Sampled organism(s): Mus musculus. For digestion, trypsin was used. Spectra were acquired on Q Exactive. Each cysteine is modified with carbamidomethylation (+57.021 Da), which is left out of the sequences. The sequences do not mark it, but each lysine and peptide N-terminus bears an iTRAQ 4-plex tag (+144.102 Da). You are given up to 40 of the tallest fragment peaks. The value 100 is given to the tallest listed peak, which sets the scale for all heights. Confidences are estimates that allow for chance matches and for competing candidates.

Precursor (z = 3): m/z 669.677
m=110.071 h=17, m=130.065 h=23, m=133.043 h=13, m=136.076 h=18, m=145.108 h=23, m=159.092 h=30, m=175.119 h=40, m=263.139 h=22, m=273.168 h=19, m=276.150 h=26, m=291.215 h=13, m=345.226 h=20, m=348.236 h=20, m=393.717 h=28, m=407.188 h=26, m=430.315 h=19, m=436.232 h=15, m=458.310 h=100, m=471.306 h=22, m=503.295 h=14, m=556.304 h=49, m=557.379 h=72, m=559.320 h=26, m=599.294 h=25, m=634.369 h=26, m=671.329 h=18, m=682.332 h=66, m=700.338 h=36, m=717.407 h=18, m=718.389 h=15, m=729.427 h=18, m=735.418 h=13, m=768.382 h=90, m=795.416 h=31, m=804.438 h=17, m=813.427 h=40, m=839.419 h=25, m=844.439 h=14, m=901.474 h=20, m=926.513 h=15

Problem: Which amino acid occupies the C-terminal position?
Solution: R, arginine.

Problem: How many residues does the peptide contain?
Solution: Length: 15 residues.

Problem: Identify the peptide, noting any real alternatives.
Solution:
* QYYTLLNQAPDMLHR | high, 99%

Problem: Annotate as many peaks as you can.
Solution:
768.382 → y6
682.332 → b4-H2O
556.304 → y4
813.427 → b5
175.119 → y1
700.338 → b4
795.416 → b5-H2O
839.419 → y7
599.294 → b3
145.108 → intact tag
273.168 → b1
136.076 → imm(Y)
671.329 → y5
110.071 → imm(H)
436.232 → b2
926.513 → b6

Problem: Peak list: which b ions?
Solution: b1, b2, b3, b4, b5 and b6.